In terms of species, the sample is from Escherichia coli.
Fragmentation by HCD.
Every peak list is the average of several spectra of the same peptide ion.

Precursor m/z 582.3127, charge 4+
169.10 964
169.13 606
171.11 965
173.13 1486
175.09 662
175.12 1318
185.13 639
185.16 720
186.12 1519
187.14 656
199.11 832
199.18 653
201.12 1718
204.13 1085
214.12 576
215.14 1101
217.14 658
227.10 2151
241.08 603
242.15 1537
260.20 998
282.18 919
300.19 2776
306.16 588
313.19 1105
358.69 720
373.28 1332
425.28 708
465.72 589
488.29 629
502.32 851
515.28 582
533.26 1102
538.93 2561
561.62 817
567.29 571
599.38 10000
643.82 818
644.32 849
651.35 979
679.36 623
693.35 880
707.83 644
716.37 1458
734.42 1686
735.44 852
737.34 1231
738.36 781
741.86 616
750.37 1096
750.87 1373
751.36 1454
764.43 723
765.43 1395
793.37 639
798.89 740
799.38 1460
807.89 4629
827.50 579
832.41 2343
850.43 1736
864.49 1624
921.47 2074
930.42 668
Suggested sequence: LSK[Carbamidomethyl]EYDHIKDVNDLPELLK
Confidence in the match: 0.40
Close rivals: LSKE[Carbamidomethyl]YDHIKDVNDLPELLK (prob. 0.25); [Carbamidomethyl]-LSKEYDHIKDVNDLPELLK (prob. 0.15); LSKEYD[Carbamidomethyl]HIKDVNDLPELLK (prob. 0.05)
Too few site-determining ions to place the modification firmly.
Identified fragments, taking the likeliest candidate:
ion	m/z
a2	173.13
int VN-CO	186.12
y3^2	187.14
int PE-CO	199.11
b2	201.12
int VN	214.12
int PE	227.10
y2	260.20
y5^2	300.19
y3	373.28
b7^2	465.72
y4	502.32
b4	515.28
b13^3	538.93
y5	599.38
b10^2	643.82
b10^2 isotope	644.32
b11^2	693.35
b12-NH3^2	741.86
b12^2	750.37
b12^2 isotope	750.87
b12^2 2nd isotope	751.36
b6	793.37
b13-H2O^2	798.89
b13-NH3^2	799.38
b13^2	807.89
b7	930.42